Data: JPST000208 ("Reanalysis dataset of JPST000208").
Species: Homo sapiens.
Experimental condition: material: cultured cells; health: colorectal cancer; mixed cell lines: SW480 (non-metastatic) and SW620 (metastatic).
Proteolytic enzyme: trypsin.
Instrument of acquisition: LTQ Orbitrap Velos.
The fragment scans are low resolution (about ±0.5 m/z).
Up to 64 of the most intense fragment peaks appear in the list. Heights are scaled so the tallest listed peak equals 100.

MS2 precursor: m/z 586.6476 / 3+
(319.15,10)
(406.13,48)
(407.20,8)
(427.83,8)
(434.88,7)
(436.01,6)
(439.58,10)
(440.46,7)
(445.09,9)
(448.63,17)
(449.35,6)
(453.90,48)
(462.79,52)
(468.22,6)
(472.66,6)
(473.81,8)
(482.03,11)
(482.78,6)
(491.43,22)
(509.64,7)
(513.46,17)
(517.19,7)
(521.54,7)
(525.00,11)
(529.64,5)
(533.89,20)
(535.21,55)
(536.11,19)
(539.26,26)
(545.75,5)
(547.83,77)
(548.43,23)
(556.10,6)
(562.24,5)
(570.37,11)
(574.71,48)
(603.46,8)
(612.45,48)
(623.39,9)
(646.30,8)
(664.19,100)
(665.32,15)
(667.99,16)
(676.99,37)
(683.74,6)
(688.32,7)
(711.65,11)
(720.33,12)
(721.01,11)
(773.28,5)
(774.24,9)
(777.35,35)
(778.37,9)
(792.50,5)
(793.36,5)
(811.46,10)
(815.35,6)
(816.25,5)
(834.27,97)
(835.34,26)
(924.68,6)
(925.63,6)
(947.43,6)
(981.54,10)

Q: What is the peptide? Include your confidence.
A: KRVEGPGSLGLEESGSR [0.99]

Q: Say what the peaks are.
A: y3 = 319.15; y4 = 406.13; y5 = 535.21; y6 = 664.19; y7 = 777.35; y8 = 834.27; y9 = 947.43; y13²⁺ = 623.39; y16²⁺ = 815.35; b4 = 513.46; b5 = 570.37; b8 = 811.46; b9 = 924.68; b9²⁺ = 462.79; b10 = 981.54; b10²⁺ = 491.43; b11²⁺ = 547.83; b12²⁺ = 612.45; b13²⁺ = 676.99; b14²⁺ = 720.33; b16²⁺ = 792.50; y5-H2O = 517.19; y6-H2O = 646.30; b9-H2O²⁺ = 453.90; b13-H2O²⁺ = 667.99; y4+i = 407.20; y5+i = 536.11; y6+i = 665.32; y7+i = 778.37; y8+i = 835.34

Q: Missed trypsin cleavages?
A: Yes; the enzyme missed 2, after K1 and R2.

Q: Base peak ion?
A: The annotation at m/z 664.19 is y6, which stands for the last 6 residues (EESGSR), charge 1+.

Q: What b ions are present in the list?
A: b4, b5, b8, b9, b10, b11, b12, b13, b14 and b16.

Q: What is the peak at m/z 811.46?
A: The signal at m/z 811.46 is annotated b8: the first 8 residues (KRVEGPGS), charge 1+.